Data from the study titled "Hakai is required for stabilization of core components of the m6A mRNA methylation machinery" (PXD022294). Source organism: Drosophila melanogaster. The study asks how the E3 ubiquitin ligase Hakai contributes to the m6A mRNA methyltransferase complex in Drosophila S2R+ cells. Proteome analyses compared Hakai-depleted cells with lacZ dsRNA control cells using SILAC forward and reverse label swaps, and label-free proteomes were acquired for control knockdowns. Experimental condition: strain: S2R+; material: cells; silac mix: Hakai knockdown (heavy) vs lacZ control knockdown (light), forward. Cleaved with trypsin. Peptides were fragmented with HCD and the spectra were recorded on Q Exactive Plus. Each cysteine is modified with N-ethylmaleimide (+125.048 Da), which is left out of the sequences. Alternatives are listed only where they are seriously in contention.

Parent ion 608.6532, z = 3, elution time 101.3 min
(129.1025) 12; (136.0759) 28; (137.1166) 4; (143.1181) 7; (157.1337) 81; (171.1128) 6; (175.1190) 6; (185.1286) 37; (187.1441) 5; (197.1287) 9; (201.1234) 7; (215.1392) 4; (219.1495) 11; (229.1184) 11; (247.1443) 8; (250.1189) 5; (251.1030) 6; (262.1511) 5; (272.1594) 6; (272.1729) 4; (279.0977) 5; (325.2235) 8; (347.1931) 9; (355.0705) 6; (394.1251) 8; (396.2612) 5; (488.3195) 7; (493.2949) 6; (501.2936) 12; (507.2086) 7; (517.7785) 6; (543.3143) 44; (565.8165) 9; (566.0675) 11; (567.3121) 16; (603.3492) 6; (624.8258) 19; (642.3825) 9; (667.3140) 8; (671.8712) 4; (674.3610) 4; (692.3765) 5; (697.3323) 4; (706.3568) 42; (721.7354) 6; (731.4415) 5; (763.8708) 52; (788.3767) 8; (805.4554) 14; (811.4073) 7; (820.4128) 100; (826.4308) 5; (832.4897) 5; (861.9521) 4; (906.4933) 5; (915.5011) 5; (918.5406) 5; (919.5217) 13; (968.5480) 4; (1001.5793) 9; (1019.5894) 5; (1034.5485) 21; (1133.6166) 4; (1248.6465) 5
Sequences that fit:
1) AILDYDVDSTKDIISR: 0.99
Precursor mass error: +3.6 ppm; Share of listed intensity explained: 63%; Bonds covered: 13 of 15; Protein match: Hyrax (hyx, Q9VHI1); Protein's organism: Drosophila melanogaster; Measured neutral mass: 1822.938 Da; Residues whose order the peaks leave open: A1-I2
Fragment matches:
(129.1025) 12 (n/a); (136.0759) 28 (imm Y); (137.1166) 4 (n/a); (143.1181) 7 (n/a); (157.1337) 81 (a_2); (171.1128) 6 (n/a); (175.1190) 6 (y_1); (185.1286) 37 (b_2); (187.1441) 5 (n/a); (197.1287) 9 (n/a); (201.1234) 7 (int(IS)); (215.1392) 4 (n/a); (219.1495) 11 (n/a); (229.1184) 11 (int(LD)); (247.1443) 8 (n/a); (250.1189) 5 (n/a); (251.1030) 6 (int(DY-28)); (262.1511) 5 (y_2); (272.1594) 6 (n/a); (272.1729) 4 (n/a); (279.0977) 5 (int(DY)); (325.2235) 8 (n/a); (347.1931) 9 (n/a); (355.0705) 6 (n/a); (394.1251) 8 (int(DYD)); (396.2612) 5 (n/a); (488.3195) 7 (y_4); (493.2949) 6 (n/a); (501.2936) 12 (n/a); (507.2086) 7 (int(LDYD)); (517.7785) 6 (y_9^2); (543.3143) 44 (n/a); (565.8165) 9 (n/a); (566.0675) 11 (n/a); (567.3121) 16 (y_10^2); (603.3492) 6 (y_5); (624.8258) 19 (y_11^2); (642.3825) 9 (n/a); (667.3140) 8 (n/a); (671.8712) 4 (n/a); (674.3610) 4 (n/a); (692.3765) 5 (n/a); (697.3323) 4 (n/a); (706.3568) 42 (y_12^2); (721.7354) 6 (n/a); (731.4415) 5 (y_6); (763.8708) 52 (y_13^2); (788.3767) 8 (n/a); (805.4554) 14 (n/a); (811.4073) 7 (y_14-18^2); (820.4128) 100 (y_14^2); (826.4308) 5 (n/a); (832.4897) 5 (y_7); (861.9521) 4 (n/a); (906.4933) 5 (n/a); (915.5011) 5 (n/a); (918.5406) 5 (n/a); (919.5217) 13 (y_8); (968.5480) 4 (n/a); (1001.5793) 9 (n/a); (1019.5894) 5 (n/a); (1034.5485) 21 (y_9); (1133.6166) 4 (y_10); (1248.6465) 5 (y_11)
Looks chimeric with: VAPHSSIILTYVPVKAE [z=3] - 171.1128: b_2, 347.1931: y_3, 543.3143: y_5, 642.3825: y_6, 692.3765: b_7, 805.4554: b_8, 906.4933: y_8, 918.5406: b_9, 1019.5894: b_10